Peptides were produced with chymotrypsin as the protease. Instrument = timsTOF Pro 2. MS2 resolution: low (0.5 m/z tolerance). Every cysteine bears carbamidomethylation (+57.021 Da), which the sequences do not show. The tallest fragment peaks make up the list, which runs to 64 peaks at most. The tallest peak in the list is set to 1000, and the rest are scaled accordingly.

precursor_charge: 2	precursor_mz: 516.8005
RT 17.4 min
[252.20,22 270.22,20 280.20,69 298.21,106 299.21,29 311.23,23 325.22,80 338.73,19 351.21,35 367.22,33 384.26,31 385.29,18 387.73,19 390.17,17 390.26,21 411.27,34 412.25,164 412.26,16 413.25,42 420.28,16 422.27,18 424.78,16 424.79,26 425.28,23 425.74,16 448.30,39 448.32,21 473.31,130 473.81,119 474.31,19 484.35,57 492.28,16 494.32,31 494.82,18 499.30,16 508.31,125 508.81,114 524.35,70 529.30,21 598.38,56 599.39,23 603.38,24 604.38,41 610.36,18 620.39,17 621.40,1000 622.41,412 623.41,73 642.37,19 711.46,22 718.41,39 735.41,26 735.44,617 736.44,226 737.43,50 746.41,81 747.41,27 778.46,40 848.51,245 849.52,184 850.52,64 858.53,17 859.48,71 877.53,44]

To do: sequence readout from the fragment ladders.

The precursor ion (m/z 516.8005, charge 2+) has a neutral mass of 1031.586 Da.

y ladder, starting at 19.018 for water plus a proton, read from the C-terminus:
y(n) 411.27: +392.25 = a gap of unknown composition
y(n) 524.35: +113.08 = L/I
y(n) 621.40: +97.05 = P
y(n) 735.44: +114.04 = N
y(n) 848.51: +113.07 = L/I
MH+ - last y ion: 184.08 = possibly A + L/I, or P + S (order not shown)

The b-ion series, read from the N-terminus, with a start of 1.007 (one proton):
b(n) 298.21: +297.20 = possibly C(+57.02) + H (order not shown)
b(n) 412.25: +114.04 = N
b(n) 778.46: +366.21 = a gap of unknown composition
b(n) 877.53: +99.07 = V
The gap from the last b ion to the whole peptide (MH+, less water) is 137.05, which corresponds to H

Across the two ladders, b 778.46 to the complement of y 411.27: 156.13 = R

The steps fix [gap 184.08]LNPLRVH, where a mass stands for residues that they leave open. L = Leu or Ile.

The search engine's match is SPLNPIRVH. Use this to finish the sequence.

SP weighs 184.085, for the gap of 184.08.
Calculated mass 1031.588 Da; observed 1031.586 Da.

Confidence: very strong, 99%
Peak labels:
b3-H2O 280.20
b3 298.21
y5++ 311.23
a4 384.26
y3 411.27
b4 412.25
y7++ 424.79
y8++ 473.31
y4 524.35
y5-H2O 603.38
y5 621.40
y6-NH3 718.41
y6 735.44
y6 isotope 736.44
b7 778.46
y7 848.51
b8-H2O 859.48
b8 877.53